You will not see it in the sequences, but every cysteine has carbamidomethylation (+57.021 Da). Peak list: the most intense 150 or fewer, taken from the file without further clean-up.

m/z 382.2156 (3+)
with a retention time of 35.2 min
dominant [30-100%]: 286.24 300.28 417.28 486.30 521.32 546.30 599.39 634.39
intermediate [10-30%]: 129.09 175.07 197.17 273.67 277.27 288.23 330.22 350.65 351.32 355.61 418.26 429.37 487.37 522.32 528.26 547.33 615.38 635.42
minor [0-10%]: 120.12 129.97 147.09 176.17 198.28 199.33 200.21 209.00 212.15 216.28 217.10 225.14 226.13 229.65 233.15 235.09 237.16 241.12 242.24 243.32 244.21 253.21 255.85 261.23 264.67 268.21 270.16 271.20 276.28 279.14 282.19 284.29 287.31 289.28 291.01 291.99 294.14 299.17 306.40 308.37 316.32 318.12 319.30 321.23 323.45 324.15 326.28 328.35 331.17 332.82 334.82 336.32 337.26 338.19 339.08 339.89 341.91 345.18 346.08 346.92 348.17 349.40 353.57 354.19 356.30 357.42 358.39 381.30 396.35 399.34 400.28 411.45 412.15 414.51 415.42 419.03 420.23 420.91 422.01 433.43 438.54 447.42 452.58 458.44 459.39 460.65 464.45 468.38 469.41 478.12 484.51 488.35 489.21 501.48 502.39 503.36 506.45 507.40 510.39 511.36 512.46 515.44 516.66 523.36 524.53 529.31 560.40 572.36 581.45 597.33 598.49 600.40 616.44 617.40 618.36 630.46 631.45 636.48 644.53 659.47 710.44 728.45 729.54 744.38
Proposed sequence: LRSEIEELR (99%)
Mods: none
Precursor mass error: +0.2 ppm
Share of listed intensity explained: 45%
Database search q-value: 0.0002
Protein: C2 domain-containing protein (TCDM_11424, V5B4V3)
Residues: 109-117
Measured neutral mass: 1143.625 Da
Stretches of unproven order: L1-E4
Fragment matches: 546.30 = y4, 417.28 = y3, 486.30 = b4, 599.39 = b5, 300.28 = b5²⁺, 288.23 = y2, 528.26 = y4-H2O, 547.33 = y4 isotope, 175.07 = y1, 429.37 = b7²⁺ or y7-H2O²⁺, 487.37 = b4 isotope, 418.26 = y3 isotope, 330.22 = y5²⁺, 273.67 = y4²⁺, 600.40 = b5 isotope, 728.45 = b6, 253.21 = b2-NH3, 729.54 = b6 isotope

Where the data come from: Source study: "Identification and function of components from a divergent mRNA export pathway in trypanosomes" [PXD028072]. In terms of species, the sample is from Trypanosoma cruzi Dm28c. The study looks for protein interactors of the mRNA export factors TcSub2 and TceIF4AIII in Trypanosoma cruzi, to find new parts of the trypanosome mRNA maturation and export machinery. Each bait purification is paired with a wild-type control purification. Conditions of this sample: strain: Dm28c; genotype: wild type. Cleavage enzyme: trypsin. Recorded on LTQ Orbitrap XL ETD. Fragment tolerance: 0.5 m/z.